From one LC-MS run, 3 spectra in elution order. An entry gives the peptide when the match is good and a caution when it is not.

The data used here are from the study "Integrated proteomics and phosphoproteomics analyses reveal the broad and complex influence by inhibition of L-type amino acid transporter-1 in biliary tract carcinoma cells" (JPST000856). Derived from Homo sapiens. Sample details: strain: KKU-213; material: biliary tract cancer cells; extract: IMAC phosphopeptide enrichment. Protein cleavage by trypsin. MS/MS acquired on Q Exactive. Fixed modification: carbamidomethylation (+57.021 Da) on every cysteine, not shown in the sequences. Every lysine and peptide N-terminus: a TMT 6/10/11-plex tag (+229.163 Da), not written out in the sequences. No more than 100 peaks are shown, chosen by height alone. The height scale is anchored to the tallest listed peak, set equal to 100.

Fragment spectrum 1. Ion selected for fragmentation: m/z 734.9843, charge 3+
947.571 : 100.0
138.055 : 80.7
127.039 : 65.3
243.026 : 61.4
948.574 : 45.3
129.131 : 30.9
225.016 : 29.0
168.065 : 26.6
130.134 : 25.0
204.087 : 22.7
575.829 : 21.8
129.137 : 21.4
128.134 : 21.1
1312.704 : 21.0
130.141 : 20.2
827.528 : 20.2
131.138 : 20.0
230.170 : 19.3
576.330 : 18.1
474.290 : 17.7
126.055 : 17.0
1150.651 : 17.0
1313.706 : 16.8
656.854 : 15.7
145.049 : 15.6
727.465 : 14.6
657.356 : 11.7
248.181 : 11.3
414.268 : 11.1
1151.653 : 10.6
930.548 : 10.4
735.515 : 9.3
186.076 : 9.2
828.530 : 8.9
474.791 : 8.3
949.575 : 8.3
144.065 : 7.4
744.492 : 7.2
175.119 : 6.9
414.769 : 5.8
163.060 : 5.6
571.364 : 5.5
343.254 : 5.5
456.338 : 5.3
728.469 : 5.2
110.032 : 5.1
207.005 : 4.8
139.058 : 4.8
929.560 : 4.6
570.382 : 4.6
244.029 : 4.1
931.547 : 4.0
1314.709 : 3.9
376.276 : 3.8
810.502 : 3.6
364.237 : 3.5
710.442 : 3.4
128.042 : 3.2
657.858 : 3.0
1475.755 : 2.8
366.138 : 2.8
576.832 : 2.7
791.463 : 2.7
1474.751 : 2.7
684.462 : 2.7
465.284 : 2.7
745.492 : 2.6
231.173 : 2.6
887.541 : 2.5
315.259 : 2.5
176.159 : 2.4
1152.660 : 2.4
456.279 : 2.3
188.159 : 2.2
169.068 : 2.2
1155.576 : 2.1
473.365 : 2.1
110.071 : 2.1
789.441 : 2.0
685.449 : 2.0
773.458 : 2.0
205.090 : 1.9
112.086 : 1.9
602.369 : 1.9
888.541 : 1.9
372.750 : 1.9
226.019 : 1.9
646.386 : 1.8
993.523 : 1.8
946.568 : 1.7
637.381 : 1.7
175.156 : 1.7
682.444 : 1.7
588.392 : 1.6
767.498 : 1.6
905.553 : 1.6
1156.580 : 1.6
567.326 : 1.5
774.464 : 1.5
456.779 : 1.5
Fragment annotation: -
Top hit: unidentified

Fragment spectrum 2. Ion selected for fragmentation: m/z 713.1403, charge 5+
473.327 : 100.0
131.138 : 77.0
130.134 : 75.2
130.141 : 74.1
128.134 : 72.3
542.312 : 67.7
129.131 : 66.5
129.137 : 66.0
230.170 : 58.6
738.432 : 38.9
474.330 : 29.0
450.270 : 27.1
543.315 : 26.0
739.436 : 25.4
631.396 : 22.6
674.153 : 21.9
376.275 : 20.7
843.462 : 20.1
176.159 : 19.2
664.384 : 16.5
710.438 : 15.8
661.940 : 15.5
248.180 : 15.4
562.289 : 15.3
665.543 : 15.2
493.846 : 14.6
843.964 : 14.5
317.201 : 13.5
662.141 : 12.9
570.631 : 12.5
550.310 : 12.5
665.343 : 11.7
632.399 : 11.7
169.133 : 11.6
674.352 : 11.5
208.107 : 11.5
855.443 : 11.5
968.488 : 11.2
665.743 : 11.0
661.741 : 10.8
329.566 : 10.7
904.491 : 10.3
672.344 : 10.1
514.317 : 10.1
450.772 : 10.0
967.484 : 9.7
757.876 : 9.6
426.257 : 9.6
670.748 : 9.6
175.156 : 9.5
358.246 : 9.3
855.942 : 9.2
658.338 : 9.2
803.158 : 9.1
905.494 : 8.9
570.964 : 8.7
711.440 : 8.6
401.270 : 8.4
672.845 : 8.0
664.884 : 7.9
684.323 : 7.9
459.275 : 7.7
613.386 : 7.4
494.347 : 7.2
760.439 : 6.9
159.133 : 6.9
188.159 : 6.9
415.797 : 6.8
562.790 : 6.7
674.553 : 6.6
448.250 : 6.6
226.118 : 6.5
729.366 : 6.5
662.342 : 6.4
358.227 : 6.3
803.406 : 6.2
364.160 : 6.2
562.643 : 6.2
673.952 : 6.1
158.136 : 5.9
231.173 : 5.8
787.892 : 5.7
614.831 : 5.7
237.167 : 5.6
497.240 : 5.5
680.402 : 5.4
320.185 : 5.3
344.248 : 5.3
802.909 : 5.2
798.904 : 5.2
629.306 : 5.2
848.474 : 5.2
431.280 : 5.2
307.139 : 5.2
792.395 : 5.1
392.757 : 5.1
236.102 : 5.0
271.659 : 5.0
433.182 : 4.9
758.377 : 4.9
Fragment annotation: {"376.275": "y1", "473.327": "y2", "237.167": "y2 2+", "358.227": "b1", "459.275": "b4 2+", "760.439": "b9 2+", "550.310": "y8-H3PO4 2+", "674.352": "y10-H3PO4 2+", "392.757": "b3-H2O 2+", "450.270": "b4-H2O 2+", "230.170": "whole tag", "128.134": "reporter ion", "129.131": "reporter ion", "129.137": "reporter ion", "130.134": "reporter ion", "130.141": "reporter ion", "131.138": "reporter ion", "231.173": "whole tag isotope", "450.772": "b4-H2O 2+ isotope", "474.330": "y2 isotope"}
Top hit: QSKDRFGLEGDEES(ph)TM(ox)LEESVS(ph)PK
Est. probability: 15%
Not ruled out: QSKDRFGLEGDEESTM(ox)LEES(ph)VS(ph)PK 15%; QSKDRFGLEGDEEST(ph)M(ox)LEESVS(ph)PK 5%
Positional isomers that this scan does not fully resolve.

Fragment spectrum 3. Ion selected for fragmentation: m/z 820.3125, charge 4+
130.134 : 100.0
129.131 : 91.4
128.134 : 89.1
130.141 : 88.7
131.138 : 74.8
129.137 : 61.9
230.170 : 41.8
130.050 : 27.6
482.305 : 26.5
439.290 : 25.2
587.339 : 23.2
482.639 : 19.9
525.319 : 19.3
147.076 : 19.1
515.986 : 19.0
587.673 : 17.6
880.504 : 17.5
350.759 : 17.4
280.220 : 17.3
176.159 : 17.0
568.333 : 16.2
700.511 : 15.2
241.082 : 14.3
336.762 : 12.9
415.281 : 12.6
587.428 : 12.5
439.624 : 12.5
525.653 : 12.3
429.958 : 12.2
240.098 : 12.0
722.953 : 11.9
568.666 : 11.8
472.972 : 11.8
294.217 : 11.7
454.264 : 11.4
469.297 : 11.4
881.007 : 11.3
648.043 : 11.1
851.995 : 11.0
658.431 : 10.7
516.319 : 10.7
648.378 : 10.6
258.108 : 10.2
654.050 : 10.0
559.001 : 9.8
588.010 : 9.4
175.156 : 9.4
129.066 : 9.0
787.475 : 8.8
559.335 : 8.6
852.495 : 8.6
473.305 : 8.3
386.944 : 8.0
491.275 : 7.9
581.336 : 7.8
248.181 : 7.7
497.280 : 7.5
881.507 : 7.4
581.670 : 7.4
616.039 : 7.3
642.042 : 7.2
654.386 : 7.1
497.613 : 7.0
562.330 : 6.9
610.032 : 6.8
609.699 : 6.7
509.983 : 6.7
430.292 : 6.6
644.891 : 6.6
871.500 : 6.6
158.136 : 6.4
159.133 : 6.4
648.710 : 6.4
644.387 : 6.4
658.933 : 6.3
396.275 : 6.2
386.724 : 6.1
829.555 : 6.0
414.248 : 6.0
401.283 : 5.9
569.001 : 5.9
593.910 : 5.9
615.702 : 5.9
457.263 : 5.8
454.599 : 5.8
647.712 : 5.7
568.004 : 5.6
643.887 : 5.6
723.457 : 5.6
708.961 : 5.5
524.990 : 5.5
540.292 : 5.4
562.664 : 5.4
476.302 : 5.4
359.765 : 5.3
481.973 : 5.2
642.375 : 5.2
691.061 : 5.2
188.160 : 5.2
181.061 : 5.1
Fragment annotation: -
Top hit: unknown